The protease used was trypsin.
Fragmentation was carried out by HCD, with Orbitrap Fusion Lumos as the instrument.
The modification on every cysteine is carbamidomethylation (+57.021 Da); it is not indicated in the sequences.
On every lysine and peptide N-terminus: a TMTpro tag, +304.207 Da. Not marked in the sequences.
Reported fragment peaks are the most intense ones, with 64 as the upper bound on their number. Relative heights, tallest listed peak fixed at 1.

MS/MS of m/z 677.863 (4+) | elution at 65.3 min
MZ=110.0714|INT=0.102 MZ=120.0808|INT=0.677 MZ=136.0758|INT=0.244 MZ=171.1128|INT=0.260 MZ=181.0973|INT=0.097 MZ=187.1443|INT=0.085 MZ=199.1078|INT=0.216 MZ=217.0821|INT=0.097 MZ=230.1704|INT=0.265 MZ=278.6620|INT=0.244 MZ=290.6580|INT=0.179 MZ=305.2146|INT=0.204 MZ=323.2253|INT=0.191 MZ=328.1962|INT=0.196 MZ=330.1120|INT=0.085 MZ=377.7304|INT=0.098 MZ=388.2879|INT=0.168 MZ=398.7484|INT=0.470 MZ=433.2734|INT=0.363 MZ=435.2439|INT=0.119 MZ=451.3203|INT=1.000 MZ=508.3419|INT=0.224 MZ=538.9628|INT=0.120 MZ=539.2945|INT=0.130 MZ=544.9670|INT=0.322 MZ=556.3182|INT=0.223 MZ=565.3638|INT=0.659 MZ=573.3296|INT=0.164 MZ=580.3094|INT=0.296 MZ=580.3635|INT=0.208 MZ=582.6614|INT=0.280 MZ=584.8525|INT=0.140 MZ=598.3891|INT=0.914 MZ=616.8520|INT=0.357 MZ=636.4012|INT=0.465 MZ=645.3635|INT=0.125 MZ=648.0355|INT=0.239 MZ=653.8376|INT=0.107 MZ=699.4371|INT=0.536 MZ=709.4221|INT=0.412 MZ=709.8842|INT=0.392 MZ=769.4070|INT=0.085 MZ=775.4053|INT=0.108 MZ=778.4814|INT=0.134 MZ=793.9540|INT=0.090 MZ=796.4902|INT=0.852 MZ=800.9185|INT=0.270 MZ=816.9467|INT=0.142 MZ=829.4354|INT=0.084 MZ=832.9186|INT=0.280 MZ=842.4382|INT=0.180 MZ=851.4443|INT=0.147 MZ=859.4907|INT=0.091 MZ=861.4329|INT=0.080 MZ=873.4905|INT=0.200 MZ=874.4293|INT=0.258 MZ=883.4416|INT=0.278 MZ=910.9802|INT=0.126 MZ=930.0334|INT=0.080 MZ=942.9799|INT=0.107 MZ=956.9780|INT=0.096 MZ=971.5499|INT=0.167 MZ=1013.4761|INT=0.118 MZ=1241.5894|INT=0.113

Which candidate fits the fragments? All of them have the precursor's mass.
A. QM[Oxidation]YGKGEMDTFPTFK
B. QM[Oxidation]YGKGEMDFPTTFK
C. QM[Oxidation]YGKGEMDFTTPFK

The answer is QM[Oxidation]YGKGEMDTFPTFK, option A. b and y ion matches: 14 for A, 10 for B and 12 for C.

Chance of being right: 99%
Assignments: F immonium = 120.0808; Y immonium = 136.0758; int PT-CO = 171.1128; int PT-H2O = 181.0973; int PT = 199.1078; int DT = 217.0821; intact tag = 305.2146; y4²⁺ = 398.7484; b1 = 433.2734; y1 = 451.3203; b2 = 580.3094; y2 = 598.3891; b5²⁺ = 616.8520; b6²⁺ = 645.3635; y3 = 699.4371; b7²⁺ = 709.8842; b8²⁺ = 775.4053; y4-H2O = 778.4814; y4 = 796.4902; b9²⁺ = 832.9186; b10-H2O²⁺ = 874.4293; b10²⁺ = 883.4416; b11²⁺ = 956.9780